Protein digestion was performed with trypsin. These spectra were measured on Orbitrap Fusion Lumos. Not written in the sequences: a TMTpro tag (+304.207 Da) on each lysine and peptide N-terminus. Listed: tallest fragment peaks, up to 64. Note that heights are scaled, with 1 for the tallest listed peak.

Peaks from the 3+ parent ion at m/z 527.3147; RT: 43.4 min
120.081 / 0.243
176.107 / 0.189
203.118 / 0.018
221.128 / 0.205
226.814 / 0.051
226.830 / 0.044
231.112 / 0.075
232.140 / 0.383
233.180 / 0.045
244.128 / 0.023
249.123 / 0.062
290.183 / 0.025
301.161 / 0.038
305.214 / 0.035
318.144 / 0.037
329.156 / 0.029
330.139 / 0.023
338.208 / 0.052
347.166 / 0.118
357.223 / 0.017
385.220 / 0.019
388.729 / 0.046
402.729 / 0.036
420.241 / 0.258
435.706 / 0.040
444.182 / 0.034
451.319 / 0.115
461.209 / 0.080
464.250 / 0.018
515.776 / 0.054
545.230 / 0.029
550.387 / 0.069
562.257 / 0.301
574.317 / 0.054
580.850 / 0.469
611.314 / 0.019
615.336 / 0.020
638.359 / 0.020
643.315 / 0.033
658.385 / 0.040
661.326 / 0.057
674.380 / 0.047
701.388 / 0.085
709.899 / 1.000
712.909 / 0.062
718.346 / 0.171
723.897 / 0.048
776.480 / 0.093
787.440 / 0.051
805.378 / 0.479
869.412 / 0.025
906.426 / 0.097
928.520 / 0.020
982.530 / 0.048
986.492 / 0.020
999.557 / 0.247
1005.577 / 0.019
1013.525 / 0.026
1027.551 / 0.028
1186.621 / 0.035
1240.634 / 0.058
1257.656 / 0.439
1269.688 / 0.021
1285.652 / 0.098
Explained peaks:
y1+: 451.319
y2+: 550.387
y4+: 776.480
y7++: 580.850
b1+: 420.241
b3++: 338.208
b4++: 402.729
b6++: 515.776
b3-NH3+: 658.385
b6-NH3+: 1013.525
intact tag: 305.214
Candidates:
1) DVRQ[+0.9840]PEVK (98%)
PTMs: deamidation on Q4; Formula: C57[13C]14H120N14[15N]4O21; Calculated monoisotopic mass: 1578.9227 Da; Share of listed intensity explained: 18%; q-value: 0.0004